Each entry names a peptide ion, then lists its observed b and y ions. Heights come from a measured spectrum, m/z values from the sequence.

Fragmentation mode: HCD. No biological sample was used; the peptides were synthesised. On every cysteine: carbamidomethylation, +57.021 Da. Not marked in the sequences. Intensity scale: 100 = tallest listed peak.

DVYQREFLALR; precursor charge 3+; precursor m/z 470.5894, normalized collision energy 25
peak 175.119 1 y1+
peak 180.124 1 y3++
peak 215.103 7 b2+
peak 236.666 1 y4++
peak 288.203 1 y2+
peak 310.200 1 y5++
peak 331.666 1 b5++
peak 359.240 5 y3+
peak 378.166 1 b3+
peak 396.188 1 b6++
peak 452.772 3 y7++
peak 469.722 1 b7++
peak 472.324 4 y4+
peak 516.801 12 y8++
peak 598.333 100 y9++
peak 619.393 2 y5+
peak 647.867 1 y10++
peak 662.326 1 b5+
peak 748.435 1 y6+
peak 791.368 1 b6+
peak 938.437 1 b7+

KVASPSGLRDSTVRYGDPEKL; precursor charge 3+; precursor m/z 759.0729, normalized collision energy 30
peak 132.102 3 y1+
peak 228.171 9 b2+
peak 242.150 1 b5++
peak 260.197 20 y2+
peak 299.208 4 b3+
peak 386.240 3 b4+
peak 389.239 2 y3+
peak 486.292 39 y4+
peak 632.830 2 y11++
peak 727.907 2 b14++
peak 821.404 2 y7+
peak 895.463 98 b17++
peak 945.489 25 y17++
peak 989.005 21 y18++
peak 1008.511 25 b19++
peak 1011.558 2 b10+
peak 1024.524 100 y19++
peak 1072.558 2 b20++
peak 1074.058 43 y20++
peak 1264.653 2 y11+

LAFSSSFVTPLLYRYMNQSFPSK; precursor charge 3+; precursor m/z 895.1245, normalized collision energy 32
peak 147.113 9 y1+
peak 185.128 42 b2+
peak 234.145 12 y2+
peak 331.198 100 y3+
peak 332.197 24 b3+
peak 419.229 4 b4+
peak 478.266 14 y4+
peak 565.298 9 y5+
peak 593.293 2 b6+
peak 693.357 4 y6+
peak 807.400 4 y7+
peak 872.448 28 y14++
peak 873.467 14 b15++
peak 922.972 31 y15++
peak 938.440 4 y8+
peak 972.506 27 y16++
peak 1037.530 2 b10+
peak 1046.040 21 y17++
peak 1089.556 20 y18++
peak 1133.072 19 y19++
peak 1176.588 22 y20++
peak 1177.088 35 b20++
peak 1250.122 8 y21++
peak 1257.604 3 y10+
peak 1285.641 5 y22++
peak 1420.668 5 y11+
peak 1533.752 2 y12+
peak 1743.889 12 y14+
peak 1745.926 5 b15+
peak 1844.936 4 y15+

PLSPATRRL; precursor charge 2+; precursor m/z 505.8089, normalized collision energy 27
peak 211.144 98 b2+
peak 298.176 100 b3+
peak 357.224 51 y6++
peak 400.741 86 y7++
peak 440.262 80 b8++
peak 457.283 53 y8++
peak 713.442 42 y6+
peak 723.415 31 b7+
peak 800.474 71 y7+

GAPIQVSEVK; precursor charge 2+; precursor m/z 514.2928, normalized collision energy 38
peak 129.066 56 b2+
peak 147.113 100 y1+
peak 226.119 55 b3+
peak 246.181 45 y2+
peak 339.203 58 b4+
peak 450.263 39 y8++
peak 462.256 52 y4+
peak 561.324 44 y5+
peak 566.330 23 b6+
peak 689.383 94 y6+
peak 802.467 60 y7+
peak 899.520 20 y8+

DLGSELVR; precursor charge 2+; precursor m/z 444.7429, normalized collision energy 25
peak 175.119 3 y1+
peak 229.118 20 b2+
peak 258.661 1 y4++
peak 274.187 2 y2+
peak 286.140 3 b3+
peak 302.177 1 y5++
peak 330.687 1 y6++
peak 373.172 1 b4+
peak 387.229 1 y7++
peak 387.271 4 y3+
peak 502.214 1 b5+
peak 516.314 6 y4+
peak 603.346 10 y5+
peak 615.298 1 b6+
peak 660.367 100 y6+
peak 714.367 1 b7+
peak 773.452 1 y7+

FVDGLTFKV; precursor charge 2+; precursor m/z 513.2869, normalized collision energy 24
peak 118.086 2 y1+
peak 246.181 5 y2+
peak 247.144 32 b2+
peak 362.171 6 b3+
peak 390.219 1 y7++
peak 393.250 3 y3+
peak 419.193 1 b4+
peak 439.753 1 y8++
peak 454.747 2 b8++
peak 494.297 8 y4+
peak 532.277 2 b5+
peak 607.381 2 y5+
peak 633.324 2 b6+
peak 664.403 11 y6+
peak 779.430 100 y7+
peak 878.498 10 y8+
peak 908.488 1 b8+

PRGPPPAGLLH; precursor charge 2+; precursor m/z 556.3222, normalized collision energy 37
peak 156.077 100 y1+
peak 254.161 7 b2+
peak 269.161 17 y2+
peak 311.183 3 b3+
peak 365.703 4 b8++
peak 704.409 3 y7+
peak 730.399 25 b8+
peak 843.484 19 b9+
peak 956.568 18 b10+

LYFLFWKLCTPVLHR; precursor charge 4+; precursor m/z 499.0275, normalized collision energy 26
peak 175.119 7 y1+
peak 277.155 25 b2+
peak 311.195 21 y5++
peak 312.178 7 y2+
peak 361.719 3 y6++
peak 424.223 11 b3+
peak 425.262 20 y3+
peak 437.245 2 y10+++
peak 486.268 16 y11+++
peak 523.962 13 y12+++
peak 562.324 16 y9++
peak 572.985 34 y13+++
peak 621.383 35 y5+
peak 627.340 11 y14+++
peak 655.364 31 y10++
peak 722.431 6 y6+
peak 728.898 100 y11++
peak 785.440 39 y12++
peak 858.974 3 y13++
peak 882.461 7 y7+
peak 995.545 8 y8+

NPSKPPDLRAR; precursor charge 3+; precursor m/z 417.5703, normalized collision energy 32
peak 175.119 3 y1+
peak 201.632 1 y3++
peak 212.103 5 b2+
peak 246.156 2 y2+
peak 258.174 100 y4++
peak 299.135 2 b3+
peak 315.688 3 y5++
peak 364.214 10 y6++
peak 402.257 1 y3+
peak 412.741 81 y7++
peak 427.230 2 b4+
peak 476.788 12 y8++
peak 515.341 4 y4+
peak 520.304 22 y9++
peak 524.283 1 b5+
peak 568.830 7 y10++
peak 630.368 1 y5+
peak 727.421 4 y6+
peak 736.362 1 b7+
peak 824.474 3 y7+